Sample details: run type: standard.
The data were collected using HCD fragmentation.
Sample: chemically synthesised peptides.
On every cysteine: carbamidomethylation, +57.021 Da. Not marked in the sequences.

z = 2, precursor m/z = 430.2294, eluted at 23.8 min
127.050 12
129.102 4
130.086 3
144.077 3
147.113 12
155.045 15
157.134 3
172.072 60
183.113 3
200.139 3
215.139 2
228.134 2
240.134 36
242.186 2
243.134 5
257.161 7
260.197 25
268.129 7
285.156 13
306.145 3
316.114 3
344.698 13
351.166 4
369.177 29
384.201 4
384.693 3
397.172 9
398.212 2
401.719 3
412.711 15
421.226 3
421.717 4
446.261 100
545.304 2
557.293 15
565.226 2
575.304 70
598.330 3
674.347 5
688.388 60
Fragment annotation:
* 147.113 = y1
* 260.197 = y2
* 446.261 = y4
* 575.304 = y5
* 688.388 = y6
* 344.698 = y6++
* 401.719 = y7++
* 172.072 = b2
* 285.156 = b3
* 129.102 = y1-H2O
* 130.086 = y1-NH3
* 242.186 = y2-H2O
* 557.293 = y5-H2O
* 155.045 = b2-NH3
* 268.129 = b3-NH3
* 397.172 = b4-NH3
* 144.077 = a2
* 257.161 = a3
* 421.226 = precursor-H2O++
* 421.717 = precursor-NH3++
* 200.139 = NL-CO internal
* 215.139 = LE-CO internal
* 228.134 = NL internal
* 243.134 = LE internal
* 316.114 = EGE internal
Top candidate: GNLEGELK (very strong)
PTMs: none | Elemental formula: C36H62N10O14 | Calculated monoisotopic mass: 858.4447 Da | Mass error: -0.5 ppm | Residues whose order the peaks leave open: G5-E6